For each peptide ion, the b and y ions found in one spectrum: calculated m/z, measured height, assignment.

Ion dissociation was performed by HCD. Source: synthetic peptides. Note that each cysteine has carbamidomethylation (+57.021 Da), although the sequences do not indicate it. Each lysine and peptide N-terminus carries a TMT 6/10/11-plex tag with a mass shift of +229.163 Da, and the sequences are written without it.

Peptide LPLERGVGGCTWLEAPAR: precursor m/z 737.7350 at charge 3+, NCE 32
175.119   32 [y1]
343.209   13 [y3]
343.254   86 [b1]
414.246   89 [y4]
419.771   20 [b5^2]
448.282   3 [b6^2]
497.816   3 [b7^2]
543.289   15 [y5]
553.391   5 [b3]
554.837   3 [b9^2]
634.853   4 [b10^2]
656.373   15 [y6]
682.434   11 [b4]
685.377   13 [b11^2]
765.386   18 [y14^2]
778.416   19 [b12^2]
834.958   18 [b13^2]
842.452   8 [y7]
886.449   3 [y16^2]
899.480   58 [b14^2]
934.975   100 [y17^2]
943.500   4 [y8]
983.525   2 [b16^2]
1019.043   7 [b17^2]
1217.573   5 [y11]
1373.663   4 [y13]

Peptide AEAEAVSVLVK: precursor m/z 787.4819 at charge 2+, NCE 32
301.207   31 [b1]
376.276   100 [y1]
430.250   50 [b2]
475.344   47 [y2]
501.287   27 [b3]
588.428   57 [y3]
630.330   57 [b4]
687.497   22 [y4]
701.367   61 [b5]
774.529   76 [y5]
800.435   72 [b6]
873.597   32 [y6]
887.467   38 [b7]
944.634   35 [y7]
986.536   28 [b8]
1073.677   18 [y8]
1099.620   43 [b9]
1144.714   25 [y9]
1198.688   30 [b10]
1273.756   16 [y10]

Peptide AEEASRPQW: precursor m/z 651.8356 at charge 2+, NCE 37
205.097   4 [y1]
301.207   15 [b1]
333.156   4 [y2]
430.208   20 [y3]
430.250   15 [b2]
437.235   32 [b6^2]
485.761   2 [b7^2]
549.791   14 [b8^2]
559.292   100 [b3]
586.310   4 [y4]
630.330   37 [b4]
673.342   6 [y5]
717.362   23 [b5]
744.379   22 [y6]
873.421   26 [y7]
970.516   3 [b7]
1002.464   21 [y8]

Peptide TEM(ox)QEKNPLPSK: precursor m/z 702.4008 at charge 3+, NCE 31
280.684   3 [y3^2]
331.218   5 [b1]
376.276   8 [y1]
385.752   1 [y5^2]
460.260   9 [b2]
463.308   4 [y2]
560.361   100 [y3]
607.296   1 [b3]
611.331   12 [b6^2]
621.403   17 [y7^2]
668.353   41 [b7^2]
673.445   5 [y4]
685.924   3 [y8^2]
716.879   8 [b8^2]
735.354   1 [b4]
749.953   4 [y9^2]
770.497   28 [y5]
773.421   44 [b9^2]
823.471   3 [y10^2]
864.397   4 [b5]
884.540   6 [y6]
887.992   3 [y11^2]

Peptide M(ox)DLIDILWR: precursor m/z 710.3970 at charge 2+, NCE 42
175.119   60 [y1]
361.198   12 [y2]
377.206   1 [b1]
474.282   10 [y3]
492.233   5 [b2]
587.366   100 [y4]
605.317   5 [b3]
702.393   10 [y5]
718.401   3 [b4]
815.477   6 [y6]
833.428   18 [b5]
928.561   33 [y7]
946.512   4 [b6]
1043.588   18 [y8]
1059.596   1 [b7]

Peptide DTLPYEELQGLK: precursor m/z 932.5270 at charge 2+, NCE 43
345.197   87 [b1]
376.276   58 [y1]
446.245   100 [b2]
489.360   11 [y2]
546.381   40 [y3]
559.329   56 [b3]
674.440   17 [y4]
787.524   9 [y5]
819.445   10 [b5]
916.567   10 [y6]
948.488   16 [b6]
1045.609   5 [y7]
1077.530   14 [b7]
1305.725   9 [y9]